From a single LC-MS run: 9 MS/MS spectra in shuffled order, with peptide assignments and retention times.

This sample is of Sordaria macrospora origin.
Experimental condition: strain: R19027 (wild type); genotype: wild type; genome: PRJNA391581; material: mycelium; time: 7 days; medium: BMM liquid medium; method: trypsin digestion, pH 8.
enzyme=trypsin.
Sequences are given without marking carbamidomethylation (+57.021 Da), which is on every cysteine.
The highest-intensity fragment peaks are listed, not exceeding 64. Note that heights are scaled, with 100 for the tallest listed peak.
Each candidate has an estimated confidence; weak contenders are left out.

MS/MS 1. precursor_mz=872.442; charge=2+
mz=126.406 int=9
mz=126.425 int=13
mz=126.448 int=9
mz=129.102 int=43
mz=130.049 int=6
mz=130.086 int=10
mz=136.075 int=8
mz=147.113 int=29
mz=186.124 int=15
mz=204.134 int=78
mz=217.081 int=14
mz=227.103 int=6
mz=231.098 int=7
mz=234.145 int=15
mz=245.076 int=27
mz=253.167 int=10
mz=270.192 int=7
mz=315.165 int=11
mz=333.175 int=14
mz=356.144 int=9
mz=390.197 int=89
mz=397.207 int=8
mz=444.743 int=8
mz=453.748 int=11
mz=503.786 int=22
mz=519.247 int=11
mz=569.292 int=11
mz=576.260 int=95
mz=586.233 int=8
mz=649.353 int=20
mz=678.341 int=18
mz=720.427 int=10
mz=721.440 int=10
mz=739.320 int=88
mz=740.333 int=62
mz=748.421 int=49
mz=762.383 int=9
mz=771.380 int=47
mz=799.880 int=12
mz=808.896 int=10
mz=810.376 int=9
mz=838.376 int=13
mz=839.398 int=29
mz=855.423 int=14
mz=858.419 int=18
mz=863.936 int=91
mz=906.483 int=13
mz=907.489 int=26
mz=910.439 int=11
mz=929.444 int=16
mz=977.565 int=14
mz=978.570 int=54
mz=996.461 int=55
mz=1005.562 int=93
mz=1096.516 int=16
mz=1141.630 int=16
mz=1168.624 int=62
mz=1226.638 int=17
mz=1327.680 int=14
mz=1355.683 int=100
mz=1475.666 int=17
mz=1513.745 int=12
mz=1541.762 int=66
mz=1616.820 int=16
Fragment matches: 129.102 -> y1-H2O, 130.086 -> y1-NH3, 136.075 -> immonium Y, 147.113 -> y1, 186.124 -> y2-H2O, 204.134 -> y2, 253.167 -> b2-NH3, 270.192 -> b2, 315.165 -> y3-H2O, 333.175 -> y3, 390.197 -> y4, 444.743 -> b9-H2O++, 453.748 -> b9++, 519.247 -> y5, 576.260 -> y6, 649.353 -> b6, 720.427 -> a7, 739.320 -> y7, 748.421 -> b7, 863.936 -> precursor-NH3++, 906.483 -> b9, 977.565 -> a10, 996.461 -> y10, 1005.562 -> b10, 1168.624 -> b11
Putative IDs:
#1 IRGQGHVSAVYGEGEGK 0.99
Recorded at 8.0 min

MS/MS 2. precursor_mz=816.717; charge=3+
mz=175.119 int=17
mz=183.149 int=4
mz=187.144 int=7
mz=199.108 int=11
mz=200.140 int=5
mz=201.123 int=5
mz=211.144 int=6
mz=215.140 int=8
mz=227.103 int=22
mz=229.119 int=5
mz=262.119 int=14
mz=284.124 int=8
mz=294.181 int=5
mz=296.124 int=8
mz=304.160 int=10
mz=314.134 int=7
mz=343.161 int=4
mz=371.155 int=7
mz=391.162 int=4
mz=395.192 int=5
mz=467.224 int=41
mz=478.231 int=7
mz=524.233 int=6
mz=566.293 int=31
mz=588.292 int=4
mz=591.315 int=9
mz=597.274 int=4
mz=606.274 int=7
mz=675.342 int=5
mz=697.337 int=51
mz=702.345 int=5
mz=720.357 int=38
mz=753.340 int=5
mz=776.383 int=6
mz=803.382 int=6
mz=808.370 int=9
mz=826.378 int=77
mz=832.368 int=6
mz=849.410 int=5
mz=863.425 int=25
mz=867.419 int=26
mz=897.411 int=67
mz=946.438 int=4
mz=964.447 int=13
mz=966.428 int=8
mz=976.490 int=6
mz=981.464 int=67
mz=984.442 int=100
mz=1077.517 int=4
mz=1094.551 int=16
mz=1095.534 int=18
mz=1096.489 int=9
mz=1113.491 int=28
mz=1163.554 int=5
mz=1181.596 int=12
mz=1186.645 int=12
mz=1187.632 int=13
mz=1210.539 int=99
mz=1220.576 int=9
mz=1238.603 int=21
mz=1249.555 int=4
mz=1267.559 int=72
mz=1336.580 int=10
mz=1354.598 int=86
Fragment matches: 175.119 -> y1, 199.108 -> internal-PE-CO, 201.123 -> internal-IS, 227.103 -> internal-PE, 229.119 -> internal-DL, 262.119 -> internal-FN, 284.124 -> internal-GPE, 296.124 -> internal-PES-H2O, 304.160 -> y2, 314.134 -> internal-PES, 371.155 -> internal-SGPE, 391.162 -> internal-EFN, 467.224 -> y3, 478.231 -> b4, 566.293 -> y4, 591.315 -> b5, 697.337 -> y5, 702.345 -> b6-H2O, 720.357 -> b6, 776.383 -> b14++, 803.382 -> b15-NH3++, 808.370 -> y6-H2O, 826.378 -> y6, 849.410 -> b7-H2O, 867.419 -> b7, 897.411 -> y7, 964.447 -> b8-NH3, 966.428 -> y8-H2O, 981.464 -> b8, 984.442 -> y8, 1077.517 -> b9-NH3, 1094.551 -> b9, 1113.491 -> y9, 1163.554 -> b10-H2O, 1181.596 -> b10, 1210.539 -> y10, 1220.576 -> b11-H2O, 1238.603 -> b11, 1249.555 -> y11-H2O, 1267.559 -> y11, 1336.580 -> y12-H2O, 1354.598 -> y12
Putative IDs:
#1 KYADLEFNISGPESAEMVYER 0.99
Probably mixed in: TLADSTDGALESTPLLSTSNTTPR, charge 3, m/z 816.74; its peaks: 215.140 -> b2, 675.342 -> y6, 832.368 -> b9, 863.425 -> y8, 1186.645 -> y11
Recorded at 65.0 min

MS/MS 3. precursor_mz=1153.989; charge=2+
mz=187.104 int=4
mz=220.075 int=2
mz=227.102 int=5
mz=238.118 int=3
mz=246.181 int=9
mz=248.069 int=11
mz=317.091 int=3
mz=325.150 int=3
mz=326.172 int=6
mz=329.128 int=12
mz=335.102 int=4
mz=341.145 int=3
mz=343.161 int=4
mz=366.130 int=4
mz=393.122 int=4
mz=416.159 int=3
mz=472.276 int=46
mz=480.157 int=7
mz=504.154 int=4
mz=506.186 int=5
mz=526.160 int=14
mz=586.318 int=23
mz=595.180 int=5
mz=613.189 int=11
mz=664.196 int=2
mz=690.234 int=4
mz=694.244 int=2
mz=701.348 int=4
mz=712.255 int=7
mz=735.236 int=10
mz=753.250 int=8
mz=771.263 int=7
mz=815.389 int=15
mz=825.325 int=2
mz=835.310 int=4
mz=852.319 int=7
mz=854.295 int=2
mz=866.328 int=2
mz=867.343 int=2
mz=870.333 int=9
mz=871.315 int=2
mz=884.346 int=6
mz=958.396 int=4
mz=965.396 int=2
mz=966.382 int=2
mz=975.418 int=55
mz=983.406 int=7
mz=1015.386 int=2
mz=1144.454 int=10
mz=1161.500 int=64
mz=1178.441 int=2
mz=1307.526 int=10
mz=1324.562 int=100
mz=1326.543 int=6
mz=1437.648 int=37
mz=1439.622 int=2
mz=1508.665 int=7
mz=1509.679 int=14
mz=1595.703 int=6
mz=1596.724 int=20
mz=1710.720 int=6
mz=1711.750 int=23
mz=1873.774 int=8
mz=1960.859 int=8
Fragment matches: 220.075 -> internal-SC-CO, 227.102 -> internal-PE, 246.181 -> y2, 248.069 -> internal-SC, 317.091 -> internal-SCS-H2O, 326.172 -> internal-PEV, 329.128 -> b3-H2O, 335.102 -> internal-SCS, 341.145 -> internal-NPE, 366.130 -> internal-SYD, 416.159 -> b4-H2O, 472.276 -> y4, 504.154 -> internal-CNDN, 526.160 -> internal-CSYD, 586.318 -> y5, 694.244 -> b6-H2O, 701.348 -> y6, 712.255 -> b6, 815.389 -> y7, 852.319 -> b8-H2O, 870.333 -> b8, 958.396 -> y8-NH3, 965.396 -> b9-H2O, 975.418 -> y8, 983.406 -> b9, 1144.454 -> y9-NH3, 1161.500 -> y9, 1307.526 -> y10-NH3, 1324.562 -> y10, 1437.648 -> y11, 1508.665 -> y12, 1595.703 -> y13, 1710.720 -> y14, 1873.774 -> y15, 1960.859 -> y16
Putative IDs:
#1 VSCSYDSAIYWCNDNPEVK 0.99
Recorded at 55.9 min

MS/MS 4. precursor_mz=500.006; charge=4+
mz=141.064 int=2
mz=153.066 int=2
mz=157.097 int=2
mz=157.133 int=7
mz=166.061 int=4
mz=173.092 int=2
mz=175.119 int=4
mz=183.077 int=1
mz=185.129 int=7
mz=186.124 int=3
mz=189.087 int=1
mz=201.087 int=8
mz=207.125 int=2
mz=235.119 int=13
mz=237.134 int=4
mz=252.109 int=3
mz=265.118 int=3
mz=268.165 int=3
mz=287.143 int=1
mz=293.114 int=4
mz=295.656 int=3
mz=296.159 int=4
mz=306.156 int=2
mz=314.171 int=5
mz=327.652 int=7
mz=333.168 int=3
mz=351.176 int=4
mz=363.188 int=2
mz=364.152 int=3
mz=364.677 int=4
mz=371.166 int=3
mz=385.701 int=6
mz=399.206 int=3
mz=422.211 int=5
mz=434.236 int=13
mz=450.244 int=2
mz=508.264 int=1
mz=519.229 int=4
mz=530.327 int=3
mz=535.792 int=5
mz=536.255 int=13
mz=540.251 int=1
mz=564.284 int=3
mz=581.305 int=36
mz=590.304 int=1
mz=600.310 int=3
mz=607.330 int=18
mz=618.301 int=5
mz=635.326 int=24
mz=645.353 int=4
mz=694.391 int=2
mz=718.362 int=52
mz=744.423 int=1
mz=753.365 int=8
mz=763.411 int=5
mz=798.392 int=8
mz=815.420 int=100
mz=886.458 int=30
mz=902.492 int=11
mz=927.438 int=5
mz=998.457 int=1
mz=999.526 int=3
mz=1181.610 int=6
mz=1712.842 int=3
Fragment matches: 157.133 -> internal-AI-CO, 173.092 -> internal-AT, 175.119 -> y1, 183.077 -> internal-EA-H2O, 185.129 -> internal-AI, 201.087 -> internal-EA, 207.125 -> internal-PH-CO, 235.119 -> internal-PH, 237.134 -> internal-VH, 252.109 -> internal-HN, 265.118 -> internal-YE-CO, 293.114 -> internal-YE, 296.159 -> y8+++, 306.156 -> internal-APH, 314.171 -> internal-EAI, 351.176 -> y6-NH3++, 364.152 -> internal-YEA, 399.206 -> y7-H2O++, 422.211 -> b4, 434.236 -> y4, 450.244 -> internal-VHNV, 508.264 -> a5, 519.229 -> b5-NH3, 535.792 -> y10++, 536.255 -> b5, 564.284 -> y5-NH3, 581.305 -> y5, 600.310 -> y11++, 607.330 -> a6, 618.301 -> b6-NH3, 635.326 -> b6, 718.362 -> y6, 798.392 -> b7, 815.420 -> y7, 886.458 -> y8, 927.438 -> b8, 998.457 -> b9, 999.526 -> y9, 1181.610 -> y11-H2O, 1712.842 -> y15
Putative IDs:
#1 ANVHNVYEAIAPHFSATR 0.99
Recorded at 44.0 min

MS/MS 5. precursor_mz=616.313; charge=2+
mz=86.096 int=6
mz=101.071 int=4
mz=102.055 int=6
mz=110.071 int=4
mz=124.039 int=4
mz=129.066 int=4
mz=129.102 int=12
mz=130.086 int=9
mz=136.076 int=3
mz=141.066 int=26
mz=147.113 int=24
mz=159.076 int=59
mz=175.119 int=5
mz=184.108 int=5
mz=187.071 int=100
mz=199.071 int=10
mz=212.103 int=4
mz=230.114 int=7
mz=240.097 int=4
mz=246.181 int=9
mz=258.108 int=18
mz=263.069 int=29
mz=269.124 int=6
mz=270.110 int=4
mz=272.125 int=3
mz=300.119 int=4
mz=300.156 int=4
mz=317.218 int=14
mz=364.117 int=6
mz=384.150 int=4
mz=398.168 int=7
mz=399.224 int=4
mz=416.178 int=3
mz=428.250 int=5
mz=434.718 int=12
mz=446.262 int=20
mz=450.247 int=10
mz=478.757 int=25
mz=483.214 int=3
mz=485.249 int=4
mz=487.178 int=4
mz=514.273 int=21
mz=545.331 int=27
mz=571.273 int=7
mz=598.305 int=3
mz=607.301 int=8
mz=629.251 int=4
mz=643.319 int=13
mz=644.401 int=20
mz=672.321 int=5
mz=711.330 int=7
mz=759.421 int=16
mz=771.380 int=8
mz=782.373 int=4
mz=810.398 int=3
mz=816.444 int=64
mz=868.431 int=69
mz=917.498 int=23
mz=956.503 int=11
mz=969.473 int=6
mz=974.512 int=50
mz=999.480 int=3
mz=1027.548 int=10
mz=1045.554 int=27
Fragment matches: 101.071 -> internal-AG-CO, 102.055 -> immonium E, 129.066 -> internal-AG, 129.102 -> y1-H2O, 130.086 -> y1-NH3, 147.113 -> y1, 159.076 -> a2, 187.071 -> b2, 230.114 -> a3, 240.097 -> b3-H2O, 246.181 -> y2, 258.108 -> b3, 272.125 -> internal-GDV, 300.156 -> internal-VEA, 317.218 -> y3, 398.168 -> b5-H2O, 399.224 -> internal-VVEA, 416.178 -> b5, 428.250 -> y4-H2O, 446.262 -> y4, 450.247 -> y9-H2O++, 478.757 -> y10-H2O++, 514.273 -> y11-H2O++, 545.331 -> y5, 607.301 -> precursor-H2O++, 644.401 -> y6, 759.421 -> y7, 816.444 -> y8, 917.498 -> y9, 956.503 -> y10-H2O, 974.512 -> y10, 1027.548 -> y11-H2O, 1045.554 -> y11
Putative IDs:
#1 GEAGTGDVVEAVK 0.99
Probably mixed in: M(+15.99)DTPQGTFYR, charge 2, m/z 616.27; its peaks: 175.119 -> y1, 263.069 -> b2, 364.117 -> b3, 485.249 -> y3, 643.319 -> y5, 771.380 -> y6, 868.431 -> y7, 969.473 -> y8
Recorded at 25.1 min

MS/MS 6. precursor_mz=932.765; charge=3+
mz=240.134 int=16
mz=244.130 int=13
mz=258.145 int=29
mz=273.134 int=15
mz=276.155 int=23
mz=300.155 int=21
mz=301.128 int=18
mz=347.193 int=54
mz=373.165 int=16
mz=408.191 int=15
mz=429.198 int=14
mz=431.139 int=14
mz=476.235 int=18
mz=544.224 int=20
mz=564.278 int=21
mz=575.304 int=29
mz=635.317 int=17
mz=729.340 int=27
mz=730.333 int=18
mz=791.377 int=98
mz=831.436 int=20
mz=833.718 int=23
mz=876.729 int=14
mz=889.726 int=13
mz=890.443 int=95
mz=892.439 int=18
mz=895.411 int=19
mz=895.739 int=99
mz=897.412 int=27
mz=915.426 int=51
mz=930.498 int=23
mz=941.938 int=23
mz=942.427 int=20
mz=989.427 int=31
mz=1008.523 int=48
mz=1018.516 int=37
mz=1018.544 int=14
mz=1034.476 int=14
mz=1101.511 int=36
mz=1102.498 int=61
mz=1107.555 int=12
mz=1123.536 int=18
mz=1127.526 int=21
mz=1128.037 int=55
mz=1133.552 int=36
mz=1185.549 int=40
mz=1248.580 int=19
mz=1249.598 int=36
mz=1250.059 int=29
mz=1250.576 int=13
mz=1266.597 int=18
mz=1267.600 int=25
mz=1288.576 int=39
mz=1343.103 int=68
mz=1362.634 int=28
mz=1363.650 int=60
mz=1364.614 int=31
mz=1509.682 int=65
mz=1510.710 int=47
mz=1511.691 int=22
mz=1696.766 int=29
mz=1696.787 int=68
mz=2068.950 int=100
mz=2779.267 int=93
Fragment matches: 258.145 -> y2-H2O, 276.155 -> y2, 300.155 -> b3, 347.193 -> y3, 429.198 -> b4, 431.139 -> internal-GEED, 476.235 -> y4, 544.224 -> b5, 575.304 -> y5, 729.340 -> b7, 791.377 -> y7, 890.443 -> y8, 897.412 -> b8-H2O, 915.426 -> b8, 1018.544 -> y9, 1034.476 -> y16++, 1101.511 -> b9, 1102.498 -> b18-H2O++, 1248.580 -> y11, 1362.634 -> y12
Putative IDs:
#1 IGEEDGKWWWFNDDKVSEVEAEK 0.99
Recorded at 65.0 min

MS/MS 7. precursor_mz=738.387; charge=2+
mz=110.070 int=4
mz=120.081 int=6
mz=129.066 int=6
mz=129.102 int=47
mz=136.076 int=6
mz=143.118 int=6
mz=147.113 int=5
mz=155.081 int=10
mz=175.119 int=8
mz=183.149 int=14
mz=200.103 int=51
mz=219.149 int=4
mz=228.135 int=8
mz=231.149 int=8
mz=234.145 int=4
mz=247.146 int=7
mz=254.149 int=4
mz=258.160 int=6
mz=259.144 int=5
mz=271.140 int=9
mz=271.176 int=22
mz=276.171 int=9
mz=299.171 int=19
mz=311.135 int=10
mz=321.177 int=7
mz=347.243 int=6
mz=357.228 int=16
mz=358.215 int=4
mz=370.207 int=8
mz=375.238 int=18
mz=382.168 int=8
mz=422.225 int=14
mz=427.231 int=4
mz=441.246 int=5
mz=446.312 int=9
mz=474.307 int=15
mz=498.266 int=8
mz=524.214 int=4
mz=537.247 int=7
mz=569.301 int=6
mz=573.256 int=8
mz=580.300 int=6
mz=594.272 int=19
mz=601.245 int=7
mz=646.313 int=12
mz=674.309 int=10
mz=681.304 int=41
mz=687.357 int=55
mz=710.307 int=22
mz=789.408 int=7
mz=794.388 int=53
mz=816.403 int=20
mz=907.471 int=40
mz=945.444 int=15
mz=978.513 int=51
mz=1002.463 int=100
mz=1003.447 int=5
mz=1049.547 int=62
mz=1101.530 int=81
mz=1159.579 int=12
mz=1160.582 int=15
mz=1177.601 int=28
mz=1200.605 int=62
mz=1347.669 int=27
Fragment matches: 120.081 -> immonium F, 175.119 -> y1, 258.160 -> b2-H2O, 259.144 -> b2-NH3, 276.171 -> b2, 347.243 -> a3, 357.228 -> b3-H2O, 358.215 -> b3-NH3, 375.238 -> b3, 446.312 -> a4, 474.307 -> b4, 687.357 -> y6, 789.408 -> b7, 816.403 -> y7, 945.444 -> y8, 1002.463 -> y9, 1101.530 -> y10, 1200.605 -> y11, 1347.669 -> y12
Putative IDs:
#1 KFVVGEEPGTWAR 0.99
Recorded at 37.5 min

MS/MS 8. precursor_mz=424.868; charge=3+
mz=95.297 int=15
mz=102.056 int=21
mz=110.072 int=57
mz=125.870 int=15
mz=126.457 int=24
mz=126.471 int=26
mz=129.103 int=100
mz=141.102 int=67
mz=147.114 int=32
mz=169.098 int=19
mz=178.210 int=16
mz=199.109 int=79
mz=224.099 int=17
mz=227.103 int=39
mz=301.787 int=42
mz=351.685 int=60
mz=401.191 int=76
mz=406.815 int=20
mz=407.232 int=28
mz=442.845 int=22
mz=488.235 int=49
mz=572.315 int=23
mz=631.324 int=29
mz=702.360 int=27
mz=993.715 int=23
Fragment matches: 102.056 -> immonium E, 110.072 -> immonium H, 129.103 -> y1-H2O, 141.102 -> a2, 147.114 -> y1, 169.098 -> b2, 351.685 -> y6++, 401.191 -> y11+++, 407.232 -> y3, 488.235 -> y9++, 631.324 -> y5, 702.360 -> y6
Putative IDs:
#1 APETGDASHLM(+15.99)K 0.99
Recorded at 5.9 min

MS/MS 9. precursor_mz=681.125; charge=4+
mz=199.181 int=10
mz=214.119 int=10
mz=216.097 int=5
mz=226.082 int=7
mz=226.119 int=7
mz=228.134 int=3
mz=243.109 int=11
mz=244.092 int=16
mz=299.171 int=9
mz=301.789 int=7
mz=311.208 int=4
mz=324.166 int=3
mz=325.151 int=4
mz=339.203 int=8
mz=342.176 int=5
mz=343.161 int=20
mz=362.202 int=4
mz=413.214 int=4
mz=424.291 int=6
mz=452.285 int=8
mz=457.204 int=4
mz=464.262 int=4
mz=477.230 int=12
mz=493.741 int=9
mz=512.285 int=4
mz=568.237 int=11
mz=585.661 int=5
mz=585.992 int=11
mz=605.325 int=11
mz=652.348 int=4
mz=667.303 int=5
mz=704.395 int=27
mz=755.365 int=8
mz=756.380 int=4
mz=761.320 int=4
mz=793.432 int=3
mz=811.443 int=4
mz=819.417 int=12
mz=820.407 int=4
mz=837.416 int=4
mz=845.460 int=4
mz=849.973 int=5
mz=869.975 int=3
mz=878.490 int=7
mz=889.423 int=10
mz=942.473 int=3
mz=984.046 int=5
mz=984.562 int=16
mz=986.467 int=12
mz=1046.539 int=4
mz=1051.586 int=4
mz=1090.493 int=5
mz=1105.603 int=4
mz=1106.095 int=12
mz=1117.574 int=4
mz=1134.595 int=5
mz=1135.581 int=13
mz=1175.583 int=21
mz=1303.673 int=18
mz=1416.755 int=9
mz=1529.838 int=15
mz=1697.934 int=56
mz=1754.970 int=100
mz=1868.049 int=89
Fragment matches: 214.119 -> internal-NV, 216.097 -> internal-QS, 226.082 -> internal-NE-H2O, 226.119 -> internal-GPA, 228.134 -> internal-VQ, 243.109 -> internal-QN, 244.092 -> internal-NE, 299.171 -> b3, 325.151 -> internal-VNE-H2O, 339.203 -> internal-IGPA, 342.176 -> internal-VQN, 343.161 -> internal-VNE, 362.202 -> y3, 413.214 -> b4, 457.204 -> internal-NVNE, 477.230 -> y4, 512.285 -> b5, 585.661 -> y16+++, 605.325 -> y5, 652.348 -> y11++, 704.395 -> y6, 755.365 -> b7, 819.417 -> y7, 837.416 -> b8-NH3, 984.046 -> y18++, 1046.539 -> y9, 1105.603 -> y20++, 1175.583 -> y10, 1303.673 -> y11, 1416.755 -> y12, 1529.838 -> y13, 1697.934 -> y15, 1754.970 -> y16, 1868.049 -> y17
Putative IDs:
#1 AVQNVNEVIGPALIKENIDVKDQSK 0.99
Recorded at 56.4 min